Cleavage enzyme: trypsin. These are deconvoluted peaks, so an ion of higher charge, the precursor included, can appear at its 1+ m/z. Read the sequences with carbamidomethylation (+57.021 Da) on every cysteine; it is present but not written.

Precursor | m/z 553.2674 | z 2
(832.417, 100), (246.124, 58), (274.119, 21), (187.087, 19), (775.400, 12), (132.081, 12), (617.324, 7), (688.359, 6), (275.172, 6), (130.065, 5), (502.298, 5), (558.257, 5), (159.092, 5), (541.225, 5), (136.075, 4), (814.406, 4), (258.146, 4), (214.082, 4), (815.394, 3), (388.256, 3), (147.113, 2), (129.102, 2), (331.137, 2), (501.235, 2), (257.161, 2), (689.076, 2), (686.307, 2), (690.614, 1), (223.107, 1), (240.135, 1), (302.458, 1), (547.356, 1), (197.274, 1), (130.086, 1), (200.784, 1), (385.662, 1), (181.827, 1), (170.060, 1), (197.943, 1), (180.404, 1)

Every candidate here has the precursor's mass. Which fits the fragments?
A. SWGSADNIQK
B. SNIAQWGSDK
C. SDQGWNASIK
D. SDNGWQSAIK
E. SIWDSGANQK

A. Matching the b and y ions to the spectrum gives 10 for A, 1 for B, 2 for C, 1 for D and 2 for E.

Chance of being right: 99%
Interpreted peaks: 129.102 [y1-H2O] | 130.086 [y1-NH3] | 147.113 [y1] | 159.092 [immonium W] | 246.124 [a2] | 257.161 [y2-H2O] | 258.146 [y2-NH3] | 274.119 [b2] | 275.172 [y2] | 331.137 [b3] | 388.256 [y3] | 501.235 [y9-NH3++] | 502.298 [y4] | 617.324 [y5] | 688.359 [y6] | 775.400 [y7] | 814.406 [y8-H2O] | 815.394 [y8-NH3] | 832.417 [y8]